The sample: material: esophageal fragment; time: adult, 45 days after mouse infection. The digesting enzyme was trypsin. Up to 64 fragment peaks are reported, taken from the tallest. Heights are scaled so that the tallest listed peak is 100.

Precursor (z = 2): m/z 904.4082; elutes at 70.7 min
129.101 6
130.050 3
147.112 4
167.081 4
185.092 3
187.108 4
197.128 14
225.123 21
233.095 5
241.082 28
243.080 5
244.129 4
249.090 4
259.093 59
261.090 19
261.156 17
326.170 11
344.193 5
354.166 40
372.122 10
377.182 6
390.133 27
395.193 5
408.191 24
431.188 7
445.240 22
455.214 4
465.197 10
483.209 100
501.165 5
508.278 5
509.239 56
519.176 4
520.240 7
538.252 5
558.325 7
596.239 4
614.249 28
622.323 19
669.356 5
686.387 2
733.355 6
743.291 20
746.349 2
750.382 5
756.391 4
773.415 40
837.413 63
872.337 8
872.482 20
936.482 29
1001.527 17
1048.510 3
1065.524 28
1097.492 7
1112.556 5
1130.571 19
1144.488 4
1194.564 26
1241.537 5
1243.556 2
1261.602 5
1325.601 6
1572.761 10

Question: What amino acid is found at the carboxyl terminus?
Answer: That is lysine (K).

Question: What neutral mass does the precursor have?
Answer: 1806.802 Da [(m/z − 1.00728) × 2].

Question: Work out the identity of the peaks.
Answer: 147.11 = y1+, 261.16 = y2+, 408.19 = y3+, 509.24 = y4+, 622.32 = y5+, 750.38 = y6+, 837.41 = y7+, 936.48 = y8+, 1065.52 = y9+, 1194.56 = y10+, 1325.60 = y11+, 225.12 = b2+, 354.17 = b3+, 483.21 = b4+, 614.25 = b5+, 743.29 = b6+, 872.34 = b7+, 129.10 = y1-H2O+, 244.13 = y2-NH3+, 344.19 = y3-CH4SO+, 445.24 = y4-CH4SO+, 558.33 = y5-CH4SO+, 686.39 = y6-CH4SO+, 733.36 = y6-NH3+, 773.42 = y7-CH4SO+, 872.48 = y8-CH4SO+, 1001.53 = y9-CH4SO+, 1130.57 = y10-CH4SO+, 1261.60 = y11-CH4SO+, 465.20 = b4-H2O+, 596.24 = b5-H2O+, 197.13 = a2+, 326.17 = a3+, 455.21 = a4+, 187.11 = int. VS, 233.10 = int. EM-CO, 241.08 = int. EE-H2O, 243.08 = int. EM-H2O, 249.09 = int. TM[Oxidation], 259.09 = int. EE, 261.09 = int. EM, 372.12 = int. EEM-H2O, 390.13 = int. EEM, 519.18 = int. EEME

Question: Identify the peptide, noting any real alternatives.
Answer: [Gln->pyro-Glu]-QLEEMEEVSQITM[Oxidation]NK (0.99)

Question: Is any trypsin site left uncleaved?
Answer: None were missed.

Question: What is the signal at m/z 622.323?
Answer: Assignment for m/z 622.323: y5+, i.e. the last 5 residues (ITMNK), charge 1+.

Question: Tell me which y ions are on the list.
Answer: y1, y2, y3, y4, y5, y6, y7, y8, y9, y10 and y11.